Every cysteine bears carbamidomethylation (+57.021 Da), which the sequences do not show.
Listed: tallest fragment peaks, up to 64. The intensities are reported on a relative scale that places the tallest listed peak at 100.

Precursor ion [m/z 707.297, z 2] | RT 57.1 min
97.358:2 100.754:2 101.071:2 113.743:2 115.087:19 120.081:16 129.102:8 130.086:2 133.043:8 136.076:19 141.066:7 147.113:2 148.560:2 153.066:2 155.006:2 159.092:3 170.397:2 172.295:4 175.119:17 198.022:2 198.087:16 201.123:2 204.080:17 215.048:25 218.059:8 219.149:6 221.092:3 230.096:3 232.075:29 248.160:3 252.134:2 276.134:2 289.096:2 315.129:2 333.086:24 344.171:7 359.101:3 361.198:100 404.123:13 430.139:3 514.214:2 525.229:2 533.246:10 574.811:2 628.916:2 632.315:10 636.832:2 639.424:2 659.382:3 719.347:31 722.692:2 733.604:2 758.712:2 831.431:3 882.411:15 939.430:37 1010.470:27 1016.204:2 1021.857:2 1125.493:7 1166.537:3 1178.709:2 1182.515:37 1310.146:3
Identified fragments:
- 175.119: y1 +R
- 361.198: y2 +W
- 533.246: y4 +GD
- 632.315: y5 +V
- 719.347: y6 +S
- 882.411: y7 +Y
- 939.430: y8 +G
- 1010.470: y9 +A
- 1125.493: y10 +D
- 1182.515: y11 +G
- 232.075: b2 +AC
- 289.096: b3 +G
- 404.123: b4 +D
- 344.171: y2-17
- 204.080: a2
- 218.059: int. CG
- 221.092: int. GY
- 333.086: int. CGD
- 133.043: C(cam) immonium
- 136.076: Y immonium
- 159.092: W immonium
Ranked matches: {"ACGDAGYSVGDWR": "99%"}
Modifications: only the fixed ones
Elemental formula: C59H84N18O21S
Calculated monoisotopic mass: 1412.5779 Da
Explained intensity: 71%
Backbone bonds with an ion: 10 of 12
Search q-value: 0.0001
Order not fixed by the main ion series: A1-C2, G10-D11

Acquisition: The proteins had been digested by trypsin. Tandem mass spectra were obtained on Q Exactive.